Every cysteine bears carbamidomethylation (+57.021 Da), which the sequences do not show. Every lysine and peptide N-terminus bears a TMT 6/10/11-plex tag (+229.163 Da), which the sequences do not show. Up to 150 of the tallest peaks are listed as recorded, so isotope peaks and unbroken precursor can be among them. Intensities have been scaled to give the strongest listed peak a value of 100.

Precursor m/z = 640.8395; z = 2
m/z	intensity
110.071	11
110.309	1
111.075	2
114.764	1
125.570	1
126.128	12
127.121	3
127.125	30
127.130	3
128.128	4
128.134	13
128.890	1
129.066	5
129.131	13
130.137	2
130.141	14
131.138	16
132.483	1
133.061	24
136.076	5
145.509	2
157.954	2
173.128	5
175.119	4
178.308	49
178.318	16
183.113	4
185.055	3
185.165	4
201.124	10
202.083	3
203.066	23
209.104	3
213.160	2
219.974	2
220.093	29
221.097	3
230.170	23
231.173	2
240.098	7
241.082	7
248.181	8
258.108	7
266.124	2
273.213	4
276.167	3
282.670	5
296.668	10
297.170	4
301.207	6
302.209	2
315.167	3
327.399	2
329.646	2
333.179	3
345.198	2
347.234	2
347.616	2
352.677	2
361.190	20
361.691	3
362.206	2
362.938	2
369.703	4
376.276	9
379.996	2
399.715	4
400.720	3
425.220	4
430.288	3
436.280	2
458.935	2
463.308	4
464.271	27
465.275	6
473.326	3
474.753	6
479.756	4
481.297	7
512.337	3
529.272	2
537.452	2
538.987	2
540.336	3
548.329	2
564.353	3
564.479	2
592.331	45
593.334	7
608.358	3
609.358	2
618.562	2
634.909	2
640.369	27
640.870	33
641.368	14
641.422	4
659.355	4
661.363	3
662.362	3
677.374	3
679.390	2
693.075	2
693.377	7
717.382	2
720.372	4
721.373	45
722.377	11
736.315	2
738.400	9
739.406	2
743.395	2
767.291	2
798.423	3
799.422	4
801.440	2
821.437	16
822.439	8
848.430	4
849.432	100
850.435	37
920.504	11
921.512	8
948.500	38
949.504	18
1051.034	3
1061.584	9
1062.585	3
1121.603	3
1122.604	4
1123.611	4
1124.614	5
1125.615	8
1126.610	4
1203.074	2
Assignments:
* 126.128 = tag reporter
* 127.121 = tag reporter
* 127.125 = tag reporter
* 127.130 = tag reporter
* 128.128 = tag reporter
* 128.134 = tag reporter
* 129.131 = tag reporter
* 130.137 = tag reporter
* 130.141 = tag reporter
* 131.138 = tag reporter
* 133.061 = y1
* 136.076 = imm. Y
* 173.128 = internal LS-CO
* 183.113 = internal LS-H2O
* 185.165 = internal VL-CO
* 201.124 = internal LS
* 202.083 = y2-H2O
* 203.066 = y2-NH3
* 213.160 = internal VL
* 220.093 = y2
* 221.097 = y2 iso1
* 230.170 = intact tag
* 231.173 = intact tag iso1
* 240.098 = internal QE-H2O
* 258.108 = internal QE
* 273.213 = a1
* 301.207 = b1
* 302.209 = b1 iso1
* 315.167 = y3-H2O
* 333.179 = y3
* 436.280 = a2
* 464.271 = b2
* 465.275 = b2 iso1
* 592.331 = b3
* 593.334 = b3 iso1
* 693.377 = a4
* 721.373 = b4
* 722.377 = b4 iso1
* 821.437 = a5
* 822.439 = a5 iso1
* 849.432 = b5
* 850.435 = b5 iso1
* 920.504 = a6
* 921.512 = a6 iso1
* 948.500 = b6
* 949.504 = b6 iso1
* 1061.584 = b7
* 1062.585 = b7 iso1
Call: AYQEQVLSN (prob. 99%)
Precursor error: +2.6 ppm | Bonds covered: 8 of 8 | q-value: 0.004 | Neutral mass: 1279.664 Da | Cleavage: one end was not made by the enzyme

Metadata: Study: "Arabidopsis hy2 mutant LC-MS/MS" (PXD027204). Sampled organism(s): Arabidopsis thaliana. Seedlings lysed in urea/SDS buffer, FASP digestion, TMT6 labelling, offline pre-fractionation on Ultimate 3000, nano-LC-MS/MS on Orbitrap Fusion Lumos with EASY-nLC; Proteome Discoverer 2.1 and Scaffold Q+. The sample: strain: Col-4; material: seedlings; genotype: wild type; medium: half-strength Murashige and Skoog, 1% sucrose, agar; fraction: 5. Protein digestion was performed with trypsin. MS instrument: Orbitrap Fusion Lumos | fragmentation: HCD.